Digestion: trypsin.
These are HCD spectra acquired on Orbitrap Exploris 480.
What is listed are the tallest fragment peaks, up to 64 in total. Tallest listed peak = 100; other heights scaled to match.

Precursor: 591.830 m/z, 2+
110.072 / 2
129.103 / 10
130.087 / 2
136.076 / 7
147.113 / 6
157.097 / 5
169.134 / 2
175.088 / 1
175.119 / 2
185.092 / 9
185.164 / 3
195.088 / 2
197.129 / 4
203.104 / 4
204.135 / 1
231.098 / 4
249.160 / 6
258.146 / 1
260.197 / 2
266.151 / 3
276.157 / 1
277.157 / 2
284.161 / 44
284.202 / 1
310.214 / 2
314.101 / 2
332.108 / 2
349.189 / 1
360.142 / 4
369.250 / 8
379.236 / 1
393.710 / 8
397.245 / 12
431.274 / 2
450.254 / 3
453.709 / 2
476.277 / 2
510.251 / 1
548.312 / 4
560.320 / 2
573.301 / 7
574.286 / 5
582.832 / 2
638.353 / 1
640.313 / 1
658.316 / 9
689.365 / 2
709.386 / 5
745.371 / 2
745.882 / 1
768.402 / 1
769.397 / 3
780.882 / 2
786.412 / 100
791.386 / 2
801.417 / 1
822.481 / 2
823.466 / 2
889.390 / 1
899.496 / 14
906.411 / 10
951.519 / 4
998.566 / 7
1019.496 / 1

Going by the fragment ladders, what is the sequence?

The precursor, m/z 591.830 with charge state 2+, has neutral mass 1181.645 Da.

From a start of water plus a proton (19.018), the y ions read from the C-terminal end:
y1 147.113: +128.095 = K
y3 431.274: +284.161 = tentatively Q + R, order unknown
y4 560.320: +129.046 = E
y5 689.365: +129.045 = E
y6 786.412: +97.047 = P
y7 899.496: +113.084 = L/I
y8 998.566: +99.070 = V
Mass difference, last y ion to MH+: 184.09 = tentatively P + S, order unknown

b series, N-terminal end first, starting from the mass of a proton (1.007):
b2 185.092: +184.085 = tentatively P + S, order unknown
b3 284.161: +99.069 = V
b4 397.245: +113.084 = L/I

Sequence with mass gaps: [184.085]VLPEE[284.161]K. I and L are not distinguished.

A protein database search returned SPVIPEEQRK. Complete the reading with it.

- SP: calculated 184.085, observed 184.085
- QR: calculated 284.160, observed 284.161
Total: 1181.640 Da calculated, 1181.645 Da from the precursor.

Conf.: 0.99
Peak labels:
147.113 y1
431.274 y3
560.320 y4
689.365 y5
786.412 y6
393.710 y6(2+)
899.496 y7
450.254 y7(2+)
998.566 y8
548.312 y9(2+)
185.092 b2
284.161 b3
397.245 b4
129.103 y1-H2O
130.087 y1-NH3
768.402 y6-H2O
266.151 b3-H2O
379.236 b4-H2O
157.097 a2
369.250 a4
169.134 int(PV-CO)
197.129 int(PV)
310.214 int(PVI)
Probably co-isolated: TEEIAYAKEK (2+), giving b2 231.098, y2 276.157, b3 360.142, y5 638.353, y6 709.386, y8 951.519